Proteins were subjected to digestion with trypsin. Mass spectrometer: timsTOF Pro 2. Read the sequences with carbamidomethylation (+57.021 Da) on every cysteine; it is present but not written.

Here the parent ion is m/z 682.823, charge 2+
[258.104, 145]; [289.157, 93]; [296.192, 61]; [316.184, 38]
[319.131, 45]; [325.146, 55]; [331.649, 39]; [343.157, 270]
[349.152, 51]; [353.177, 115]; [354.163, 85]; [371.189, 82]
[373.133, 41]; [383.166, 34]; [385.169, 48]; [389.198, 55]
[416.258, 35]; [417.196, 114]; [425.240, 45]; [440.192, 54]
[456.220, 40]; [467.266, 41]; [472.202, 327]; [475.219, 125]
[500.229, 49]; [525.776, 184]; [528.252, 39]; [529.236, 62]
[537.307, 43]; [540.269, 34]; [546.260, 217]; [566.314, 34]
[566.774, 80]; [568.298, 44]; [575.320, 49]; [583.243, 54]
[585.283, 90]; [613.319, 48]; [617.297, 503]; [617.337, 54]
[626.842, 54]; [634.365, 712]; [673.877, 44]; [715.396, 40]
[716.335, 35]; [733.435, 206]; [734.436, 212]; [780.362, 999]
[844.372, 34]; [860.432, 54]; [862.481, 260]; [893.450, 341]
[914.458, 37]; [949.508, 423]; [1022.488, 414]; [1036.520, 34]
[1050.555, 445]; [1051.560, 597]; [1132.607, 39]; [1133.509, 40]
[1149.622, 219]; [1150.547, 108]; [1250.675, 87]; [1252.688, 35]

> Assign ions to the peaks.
{"y2": 289.157, "y4": 475.219, "y5": 546.260, "y6": 617.297, "y7": 780.362, "y8": 893.450, "y9": 1022.488, "y10": 1150.547, "b3": 343.157, "b4": 472.202, "b5": 585.283, "y5-H2O": 528.252, "y5-NH3": 529.236, "y10-NH3": 1133.509, "y10-H2O^2": 566.774, "b3-H2O": 325.146, "internal QEL": 371.189}

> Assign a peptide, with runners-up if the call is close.
DVQELYAAGENR (very high, 99%)
Probable co-eluting peptide: ITVTSEVPFSKR/2 at m/z 682.38, with y5 634.365, y6 733.435, y8 949.508, y9 1050.555, y10 1149.622, y11 1250.675